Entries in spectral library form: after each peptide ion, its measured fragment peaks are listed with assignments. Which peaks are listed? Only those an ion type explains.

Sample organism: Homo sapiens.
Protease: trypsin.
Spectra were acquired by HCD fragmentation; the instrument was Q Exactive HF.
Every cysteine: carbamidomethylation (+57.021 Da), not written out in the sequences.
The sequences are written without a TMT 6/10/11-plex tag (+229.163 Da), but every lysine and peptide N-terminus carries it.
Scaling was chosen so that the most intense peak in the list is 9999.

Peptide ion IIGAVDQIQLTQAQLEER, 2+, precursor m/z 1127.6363
230.170,9999(cleaved tag) 343.253,4894(b1) 315.259,4084(a1) 584.397,2327(b4) 513.360,2244(b3) 175.119,2148(y1)
798.492,2002(b6) 456.338,1801(b2) 926.551,1616(b7) 304.161,1232(y2) 683.465,1181(b5) 1457.778,1148(y12 13C)
1456.773,1005(y12) 556.403,871(a4) 1913.017,799(y17 13C) 1039.634,714(b8) 244.093,670(internal DQ) 1215.632,650(y10)
1087.576,557(y9) 428.343,536(a2) 974.488,530(y8) 745.384,527(y6) 230.114,516(internal TQ) 1439.751,514(y12-NH3)
242.150,514(internal QI) 1572.807,485(y13 13C) 158.092,480(y1-NH3) 1167.695,399(b9) 1912.015,382(y17) 873.442,364(y7)
655.471,350(a5) 1571.797,334(y13) 1329.721,334(y11 13C) 1328.720,324(y11) 1798.936,314(y16) 546.288,310(y4)
Conf.: firm

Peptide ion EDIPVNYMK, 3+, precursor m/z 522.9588
474.239,9999(b2) 587.324,6235(b3) 376.275,3630(y1) 136.076,2702(immonium Y) 507.316,2683(y2) 230.170,2420(cleaved tag)
559.329,961(a3) 670.379,917(y3) 169.133,753(internal PV-CO) 684.376,702(b4) 783.445,628(b5) 359.212,595(b1)
784.419,500(y4) 897.486,433(b6) 767.396,368(y4-NH3) 311.171,339(internal PVN) 197.128,337(internal PV) 755.451,262(a5)
331.217,180(a1) 456.228,165(b2-H2O) 569.313,163(b3-H2O) 229.118,156(internal DI)
Conf.: firm

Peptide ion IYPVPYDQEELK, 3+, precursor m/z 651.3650
506.318,9999(b2) 702.438,6762(b4) 376.276,6562(y1) 230.170,6147(cleaved tag) 343.254,5732(b1) 489.360,4069(y2)
233.128,3371(internal YP-CO) 674.444,3066(a4) 603.370,2580(b3) 315.259,2568(a1) 618.402,2553(y3) 376.150,2199(internal PYD)
136.076,1806(immonium Y) 747.444,1422(y4) 261.123,1196(internal YP) 478.323,960(a2) 858.476,951(y5-NH3) 600.392,706(y3-H2O)
244.093,687(internal DQ) 169.133,685(internal PV-CO) 504.208,567(internal PYDQ) 990.530,486(y6) 197.128,460(internal PV) 729.435,456(y4-H2O)
373.135,343(internal DQE) 279.097,312(internal YD) 875.501,294(y5) 407.157,260(internal YDQ) 258.108,254(internal QE) 1077.581,253(b7)
374.224,250(y4(2+)) 857.493,246(y5-H2O) 359.249,212(y1-NH3)
Conf.: firm

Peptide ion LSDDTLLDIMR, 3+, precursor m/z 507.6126
660.340,9999(b4) 419.243,5161(y3) 175.119,4841(y1) 534.270,4421(y4) 647.354,3715(y5) 230.170,3615(cleaved tag)
545.313,2995(b3) 761.387,2656(b5) 289.133,2563(y2-NH3) 743.376,2384(b5-H2O) 343.254,1949(b1) 201.123,1603(internal LD-CO)
158.092,1388(y1-NH3) 733.391,1107(a5) 430.287,1022(b2) 229.118,1008(internal LD) 315.259,928(a1) 306.159,889(y2)
342.202,829(internal LLD) 402.217,596(y3-NH3) 760.437,521(y6) 517.244,471(y4-NH3) 217.137,447(internal IM-CO) 642.329,393(b4-H2O)
112.087,392(immonium R-NH3) 630.329,375(y5-NH3) 874.473,357(b6) 245.132,350(internal IM) 412.275,294(b2-H2O) 846.477,234(a6)
Conf.: firm